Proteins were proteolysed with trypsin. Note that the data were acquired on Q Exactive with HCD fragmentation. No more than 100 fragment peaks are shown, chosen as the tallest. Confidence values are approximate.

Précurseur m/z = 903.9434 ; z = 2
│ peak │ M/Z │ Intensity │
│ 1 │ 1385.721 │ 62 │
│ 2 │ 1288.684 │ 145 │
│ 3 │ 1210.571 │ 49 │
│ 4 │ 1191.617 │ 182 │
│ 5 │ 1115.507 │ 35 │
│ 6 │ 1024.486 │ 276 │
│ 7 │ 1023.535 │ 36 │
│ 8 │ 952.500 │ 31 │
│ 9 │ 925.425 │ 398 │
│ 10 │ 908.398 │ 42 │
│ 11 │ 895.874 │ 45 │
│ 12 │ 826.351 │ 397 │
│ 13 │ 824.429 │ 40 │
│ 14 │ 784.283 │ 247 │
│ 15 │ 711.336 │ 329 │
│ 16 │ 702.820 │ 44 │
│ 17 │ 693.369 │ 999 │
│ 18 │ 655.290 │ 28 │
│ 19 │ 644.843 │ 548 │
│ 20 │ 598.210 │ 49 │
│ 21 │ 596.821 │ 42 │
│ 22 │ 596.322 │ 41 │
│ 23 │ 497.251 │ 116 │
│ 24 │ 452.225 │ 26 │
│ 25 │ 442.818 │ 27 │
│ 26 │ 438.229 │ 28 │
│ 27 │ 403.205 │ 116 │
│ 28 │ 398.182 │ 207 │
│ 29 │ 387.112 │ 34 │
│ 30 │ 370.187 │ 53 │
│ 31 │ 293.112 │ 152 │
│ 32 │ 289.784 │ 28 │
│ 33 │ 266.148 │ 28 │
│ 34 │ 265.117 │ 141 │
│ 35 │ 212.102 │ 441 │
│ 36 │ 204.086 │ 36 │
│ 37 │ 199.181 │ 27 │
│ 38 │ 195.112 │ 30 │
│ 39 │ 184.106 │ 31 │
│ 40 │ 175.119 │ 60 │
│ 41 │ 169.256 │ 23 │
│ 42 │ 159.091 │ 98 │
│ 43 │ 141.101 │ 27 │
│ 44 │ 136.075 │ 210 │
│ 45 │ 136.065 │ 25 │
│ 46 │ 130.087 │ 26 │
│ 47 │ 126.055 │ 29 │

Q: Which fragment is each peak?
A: 136.075 Y immonium | 175.119 y1 | 195.112 int(PP) | 265.117 a2 | 266.148 int(PPA) | 293.112 b2 | 596.322 y12^2 | 596.821 y12^2 13C | 644.843 y13^2 | 693.369 y14^2 | 824.429 y8 | 952.500 y9 | 1023.535 y10 | 1191.617 y12 | 1288.684 y13 | 1385.721 y14

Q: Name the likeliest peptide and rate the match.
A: YEEPPPAAQAGFFGLGR - 0.99

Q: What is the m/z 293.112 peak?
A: Identity of m/z 293.112: b2 - the first 2 residues (YE), charge 1+.

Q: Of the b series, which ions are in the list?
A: b2.

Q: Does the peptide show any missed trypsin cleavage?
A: It has none.

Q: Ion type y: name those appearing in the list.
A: y1, y8, y9, y10, y12, y13 and y14.